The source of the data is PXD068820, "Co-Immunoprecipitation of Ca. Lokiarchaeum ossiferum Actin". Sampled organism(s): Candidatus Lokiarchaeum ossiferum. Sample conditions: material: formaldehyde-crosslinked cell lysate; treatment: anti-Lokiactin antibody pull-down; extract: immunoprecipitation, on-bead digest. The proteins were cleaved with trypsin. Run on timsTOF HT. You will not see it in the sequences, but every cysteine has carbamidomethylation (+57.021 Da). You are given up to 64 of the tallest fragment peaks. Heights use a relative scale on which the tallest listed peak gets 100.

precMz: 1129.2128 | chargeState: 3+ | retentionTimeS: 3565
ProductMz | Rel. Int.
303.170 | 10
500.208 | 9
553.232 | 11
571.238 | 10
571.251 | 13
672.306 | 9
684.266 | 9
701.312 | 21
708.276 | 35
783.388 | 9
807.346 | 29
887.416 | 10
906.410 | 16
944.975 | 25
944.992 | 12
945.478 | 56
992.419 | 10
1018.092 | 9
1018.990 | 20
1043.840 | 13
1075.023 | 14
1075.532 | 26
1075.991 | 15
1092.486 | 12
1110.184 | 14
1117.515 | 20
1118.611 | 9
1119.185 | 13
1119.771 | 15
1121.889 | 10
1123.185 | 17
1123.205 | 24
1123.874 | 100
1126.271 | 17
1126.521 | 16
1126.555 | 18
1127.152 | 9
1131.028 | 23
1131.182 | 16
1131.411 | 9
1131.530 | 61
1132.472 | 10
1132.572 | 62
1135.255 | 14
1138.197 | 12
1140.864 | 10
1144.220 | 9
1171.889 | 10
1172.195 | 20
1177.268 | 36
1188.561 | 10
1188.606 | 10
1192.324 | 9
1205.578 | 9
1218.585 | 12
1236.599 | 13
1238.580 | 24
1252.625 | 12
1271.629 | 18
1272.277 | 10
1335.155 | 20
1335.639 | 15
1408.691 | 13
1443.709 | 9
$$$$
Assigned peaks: -
ID: no confident match